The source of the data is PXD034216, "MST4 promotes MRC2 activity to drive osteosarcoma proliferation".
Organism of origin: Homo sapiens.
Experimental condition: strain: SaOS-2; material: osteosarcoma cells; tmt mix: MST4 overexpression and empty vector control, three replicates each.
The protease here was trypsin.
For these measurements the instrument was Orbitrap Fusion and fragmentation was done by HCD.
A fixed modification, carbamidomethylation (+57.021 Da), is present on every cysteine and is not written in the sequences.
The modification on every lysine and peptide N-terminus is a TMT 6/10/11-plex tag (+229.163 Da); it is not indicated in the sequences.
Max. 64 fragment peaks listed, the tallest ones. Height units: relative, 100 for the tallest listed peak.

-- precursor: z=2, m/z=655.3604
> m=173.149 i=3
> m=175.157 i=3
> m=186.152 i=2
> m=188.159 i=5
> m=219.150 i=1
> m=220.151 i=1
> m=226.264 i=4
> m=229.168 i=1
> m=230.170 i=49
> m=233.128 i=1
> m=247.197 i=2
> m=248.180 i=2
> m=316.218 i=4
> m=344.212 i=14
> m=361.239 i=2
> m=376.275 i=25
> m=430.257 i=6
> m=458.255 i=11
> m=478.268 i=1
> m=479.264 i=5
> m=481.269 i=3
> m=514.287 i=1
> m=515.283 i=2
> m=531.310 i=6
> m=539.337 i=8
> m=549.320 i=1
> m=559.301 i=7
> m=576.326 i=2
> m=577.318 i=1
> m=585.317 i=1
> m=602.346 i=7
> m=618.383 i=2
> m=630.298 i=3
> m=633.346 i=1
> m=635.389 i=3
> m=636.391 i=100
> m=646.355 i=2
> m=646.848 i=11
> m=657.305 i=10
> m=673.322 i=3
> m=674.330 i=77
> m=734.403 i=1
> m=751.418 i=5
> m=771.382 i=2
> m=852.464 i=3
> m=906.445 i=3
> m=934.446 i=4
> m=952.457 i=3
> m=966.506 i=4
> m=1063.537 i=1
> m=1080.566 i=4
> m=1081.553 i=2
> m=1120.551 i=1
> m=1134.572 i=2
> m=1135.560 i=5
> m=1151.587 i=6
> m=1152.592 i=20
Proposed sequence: NNTDPYK
Probability correct: 99%
Not ruled out: n/a
Backbone bonds with an ion: 6 of 6; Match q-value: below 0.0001; Protein: Nuclear pore complex protein Nup93 (NUP93, Q8N1F7); Position in protein: 381-387; Species: Homo sapiens; Precursor neutral mass: 1308.706 Da
Assignments: whole tag = 230.170, a1+ = 316.218, b1+ = 344.212, y1+ = 376.275, a2+ = 430.257, b2+ = 458.255, a3+ = 531.310, y2+ = 539.337, b3+ = 559.301, y3-H2O+ = 618.383, y3+ = 636.391, precursor-H2O++ = 646.355, precursor-NH3++ = 646.848, b4-NH3+ = 657.305, b4+ = 674.330, y4+ = 751.418, b5+ = 771.382, y5+ = 852.464, a6+ = 906.445, b6+ = 934.446, y6+ = 966.506